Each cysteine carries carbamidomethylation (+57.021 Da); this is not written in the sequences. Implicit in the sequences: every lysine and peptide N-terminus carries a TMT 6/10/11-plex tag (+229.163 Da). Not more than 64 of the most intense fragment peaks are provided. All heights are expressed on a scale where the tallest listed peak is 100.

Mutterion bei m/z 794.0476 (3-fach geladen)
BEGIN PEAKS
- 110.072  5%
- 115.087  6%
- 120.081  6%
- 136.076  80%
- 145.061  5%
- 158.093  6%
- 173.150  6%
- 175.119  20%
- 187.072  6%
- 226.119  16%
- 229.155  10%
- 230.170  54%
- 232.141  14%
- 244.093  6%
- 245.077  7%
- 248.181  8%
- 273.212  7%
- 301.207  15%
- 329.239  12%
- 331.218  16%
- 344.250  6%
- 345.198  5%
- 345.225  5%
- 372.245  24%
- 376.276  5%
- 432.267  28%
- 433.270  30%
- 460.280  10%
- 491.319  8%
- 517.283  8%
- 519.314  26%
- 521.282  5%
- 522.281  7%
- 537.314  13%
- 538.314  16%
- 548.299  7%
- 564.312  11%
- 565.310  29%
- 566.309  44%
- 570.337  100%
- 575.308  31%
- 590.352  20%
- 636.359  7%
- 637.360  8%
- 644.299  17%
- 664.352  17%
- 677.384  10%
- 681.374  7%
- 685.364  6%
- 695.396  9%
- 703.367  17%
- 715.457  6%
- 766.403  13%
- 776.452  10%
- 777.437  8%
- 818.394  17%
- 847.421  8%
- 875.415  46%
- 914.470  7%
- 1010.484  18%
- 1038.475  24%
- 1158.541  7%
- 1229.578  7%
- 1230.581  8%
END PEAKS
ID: VMDQDGYIADETQDPQLGR
Certainty: high, 99%
Modified residues: only the fixed ones | Molecular formula: C97[13C]4H159N26[15N]O37S | Calculated monoisotopic mass: 2379.1215 Da | Precursor error: -0.2 ppm | Protein's organism: Drosophila melanogaster
Peaks accounted for: 136.076 imm(Y); 158.093 y1-NH3; 175.119 y1; 187.072 internal AD; 226.119 internal PQ; 230.170 whole tag; 232.141 y2; 244.093 internal DQ; 245.077 internal DE; 329.239 b1; 345.225 y3; 460.280 b2; 570.337 y5; 575.308 b3; 685.364 y6; 703.367 b4; 818.394 b5; 847.421 a6; 875.415 b6; 914.470 y8; 1010.484 a7; 1038.475 b7; 1158.541 y10; 1229.578 y11; 1230.581 y11 isotope

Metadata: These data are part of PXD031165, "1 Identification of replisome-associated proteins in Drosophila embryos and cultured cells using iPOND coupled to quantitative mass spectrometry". The sample comes from Drosophila melanogaster. Recorded for this sample: extract: iPOND streptavidin pull-down of EdU-labelled nascent chromatin; multiplexed conditions: EdU pulse and thymidine chase replicates. The peptides come from proteins digested with trypsin. Fragmentation method: HCD.